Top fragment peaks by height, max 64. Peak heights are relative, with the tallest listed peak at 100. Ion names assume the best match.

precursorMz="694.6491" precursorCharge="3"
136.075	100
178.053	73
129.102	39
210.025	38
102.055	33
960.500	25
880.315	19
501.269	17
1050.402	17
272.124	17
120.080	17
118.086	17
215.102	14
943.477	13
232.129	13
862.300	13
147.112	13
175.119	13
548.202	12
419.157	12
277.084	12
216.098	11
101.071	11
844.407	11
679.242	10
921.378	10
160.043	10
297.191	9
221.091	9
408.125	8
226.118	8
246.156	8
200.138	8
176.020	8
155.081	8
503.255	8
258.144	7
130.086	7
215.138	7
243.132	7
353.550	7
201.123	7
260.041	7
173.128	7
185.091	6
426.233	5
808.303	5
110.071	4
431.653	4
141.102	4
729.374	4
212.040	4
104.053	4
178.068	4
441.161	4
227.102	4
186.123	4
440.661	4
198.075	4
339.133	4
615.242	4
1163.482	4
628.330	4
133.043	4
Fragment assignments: y1 at 118.09, y2 at 232.13, y9 at 960.50, b3 at 272.12, b4 at 419.16, b5 at 548.20, b6 at 679.24, b8 at 880.32, y2-NH3 at 215.10, y9-NH3 at 943.48, b6-CH4SO at 615.24, b8-H2O at 862.30, internal PAK at 297.19, internal M(+15.99)EM at 408.13, internal EPAK at 426.23, internal PAKETT at 628.33, immonium E at 102.06, immonium M at 104.05
Rank 1: DGVM(+15.99)EMNSIEPAKETTTNV
Reliability: probable, 90%
Alternatives: none in contention
Formula: C84H140N22O35S2
Monoisotopic mass: 2080.9293 Da
Matched intensity: 29%
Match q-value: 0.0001
Taxon: Homo sapiens
Neutral mass: 2080.925 Da
Order not shown by the fragments: D1-V3, N7-S8, I9-E10, P11-T17

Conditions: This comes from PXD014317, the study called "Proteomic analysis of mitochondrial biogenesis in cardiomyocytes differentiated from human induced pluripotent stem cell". Species in the dataset: Homo sapiens and Mus musculus. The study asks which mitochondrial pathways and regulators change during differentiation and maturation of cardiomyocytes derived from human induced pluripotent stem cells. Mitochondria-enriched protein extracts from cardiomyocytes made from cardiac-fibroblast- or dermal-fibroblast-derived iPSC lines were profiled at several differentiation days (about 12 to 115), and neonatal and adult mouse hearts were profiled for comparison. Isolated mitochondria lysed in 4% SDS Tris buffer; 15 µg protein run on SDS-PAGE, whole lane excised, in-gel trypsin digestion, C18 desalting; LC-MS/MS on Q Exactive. Recorded for this sample: material: iPSC-derived cardiomyocytes; time: day 13 of differentiation; extract: mitochondria-enriched protein extract. Cleavage enzyme: trypsin. Instrument: Q Exactive.